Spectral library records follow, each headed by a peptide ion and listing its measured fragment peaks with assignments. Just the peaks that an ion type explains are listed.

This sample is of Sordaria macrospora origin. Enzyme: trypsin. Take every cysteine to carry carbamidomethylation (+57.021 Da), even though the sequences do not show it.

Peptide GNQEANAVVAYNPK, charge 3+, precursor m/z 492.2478
<pre>
129.102 5 y1-H2O+
136.076 8 immonium Y
143.118 6 internal AV-CO
147.113 5 y1+
155.045 5 b2-NH3+
171.113 7 internal AV
172.072 6 b2+
186.087 4 internal AN
226.155 8 y2-H2O+
243.109 2 internal NQ
244.166 46 y2+
257.125 4 internal ANA
278.114 7 internal YN
283.104 4 b3-NH3+
285.156 2 internal NAV
300.130 2 b3+
334.177 3 internal VAY
341.182 7 y3-NH3+
349.150 3 internal AYN
358.209 12 y3+
412.146 2 b4-NH3+
429.172 2 b4+
483.185 5 b5-NH3+
500.211 4 b5+
504.243 3 y4-NH3+
521.272 25 y4+
592.308 58 y5+
596.245 2 b6-H2O+
597.228 6 b6-NH3+
614.251 7 b6+
667.276 3 b7-H2O+
668.263 25 b7-NH3+
685.289 18 b7+
691.377 100 y6+
767.341 5 b8-NH3+
784.352 4 b8+
790.445 7 y7+
861.479 2 y8+
</pre>
Posterior probability: 99%

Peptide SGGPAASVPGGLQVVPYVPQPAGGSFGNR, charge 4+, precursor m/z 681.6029
<pre>
212.103 3 internal GGP
226.118 27 internal PQ
228.133 1 internal QV
233.128 17 internal PY-CO
261.124 40 internal PY
325.186 5 internal VPQ
346.183 3 y3+
352.161 3 b5-H2O+
360.191 24 internal VPY
370.170 5 b5+
394.207 1 internal PQPA
423.200 7 b6-H2O+
441.210 8 b6+
453.245 19 internal PGGLQ
459.258 5 internal VVPY
510.225 2 b7-H2O+
528.238 2 b7+
552.313 14 internal PGGLQV
580.280 1 y5+
585.300 5 internal PYVPQ
609.299 13 b8-H2O+
627.311 8 b8+
637.305 4 y6+
694.325 28 y7+
723.853 1 y14++
724.364 2 b9+
765.365 13 y8+
820.394 1 b11-H2O+
838.403 8 b11+
845.387 4 y9-NH3+
862.413 100 y9+
933.483 1 b12-H2O+
951.481 4 b12+
973.438 2 y10-NH3+
990.474 4 y10+
1070.486 1 y11-NH3+
1079.544 14 b13+
1087.529 86 y11+
1160.591 1 b14-H2O+
1178.613 10 b14+
1186.599 2 y12+
1277.679 4 b15+
1446.704 1 y14+
</pre>
Posterior probability: 99%